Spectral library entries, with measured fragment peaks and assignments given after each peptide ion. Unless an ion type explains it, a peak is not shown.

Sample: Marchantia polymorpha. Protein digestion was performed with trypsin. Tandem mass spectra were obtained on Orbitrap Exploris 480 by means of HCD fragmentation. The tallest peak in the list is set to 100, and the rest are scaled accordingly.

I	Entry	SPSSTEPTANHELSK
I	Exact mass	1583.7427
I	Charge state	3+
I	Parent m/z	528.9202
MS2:
157.097:100% "a2"
996.508:88% "y9"
498.758:68% "y9++"
185.092:58% "b2"
129.102:24% "y1-H2O"
798.409:24% "y7"
258.108:23% "int(SST-H2O)"
899.457:22% "y8"
234.144:20% "y2"
554.275:19% "y10-H2O++"
727.372:18% "y6"
147.113:17% "y1"
254.113:15% "b3-H2O"
613.330:14% "y5"
231.097:13% "int(TE)"
499.910:13% "y14+++"
130.086:13% "y1-NH3"
650.288:13% "int(PTANHE)"
171.076:13% "int(ST-H2O)"
476.271:12% "y4"
979.491:12% "y9-NH3"
203.102:12% "int(TE-CO)"
213.086:11% "int(TE-H2O)"
272.124:11% "b3"
978.499:11% "y9-H2O"
502.213:10% "int(PSSTE)"
171.113:9% "int(PT-CO)"
494.236:8% "int(NHEL)"
199.107:8% "int(PT)"
175.071:8% "int(SS)"
347.228:8% "y3"
700.834:7% "y13++"
489.752:7% "y9-H2O++"
216.134:7% "y2-H2O"
147.076:6% "int(SS-CO)"
589.243:6% "b6"
341.144:6% "b4-H2O"
1125.551:6% "y10"
189.087:5% "int(ST)"
452.188:5% "int(ANHE)"
571.233:5% "b6-H2O"
181.097:5% "int(PT-H2O)"
307.168:5% "y5++"
276.118:5% "int(SST)"
450.234:5% "y8++"
657.319:5% "y12++"
442.192:5% "b5-H2O"
521.245:5% "int(PTANH)"
1107.536:4% "y10-H2O"
364.190:4% "y6++"
359.155:4% "b4"
882.438:4% "y8-NH3"
692.330:4% "y13-H2O++ iso1"
161.092:4% "int(ST-CO)"
399.708:4% "y7++"
267.109:3% "int(HE)"
604.796:3% "y11-H2O++"
167.081:3% "b2-H2O"
405.161:3% "int(SSTE)"
613.803:3% "y11++"
691.830:3% "y13-H2O++"
1226.602:3% "y11"
//
Posterior probability: 99%

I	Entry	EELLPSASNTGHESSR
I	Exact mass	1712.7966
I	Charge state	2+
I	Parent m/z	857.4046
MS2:
1229.548:100% "y12"
259.092:36% "b2"
615.278:34% "y5"
372.176:27% "b3"
354.166:11% "b3-H2O"
974.426:9% "y9"
1132.496:8% "y11"
1045.467:6% "y10"
672.308:6% "y6"
1211.538:6% "y12-H2O"
1212.525:5% "y12-NH3"
887.393:5% "y8"
1342.635:5% "y13"
671.819:5% "y13++"
231.097:4% "a2"
241.081:4% "b2-H2O"
606.768:4% "y12-NH3++"
566.751:4% "y11++"
606.272:3% "y12-H2O++"
349.182:3% "y3"
523.237:3% "y10++"
773.352:2% "y7"
238.118:2% "int(PSA-H2O)"
185.092:2% "int(PS)"
478.225:2% "y4"
343.160:2% "int(PSAS)"
457.263:1% "a4"
485.260:1% "b4"
558.244:1% "y11-H2O++ iso1"
175.119:1% "y1"
1455.712:1% "y14"
256.129:1% "int(PSA)"
557.747:1% "y11-H2O++"
//
Posterior probability: 99%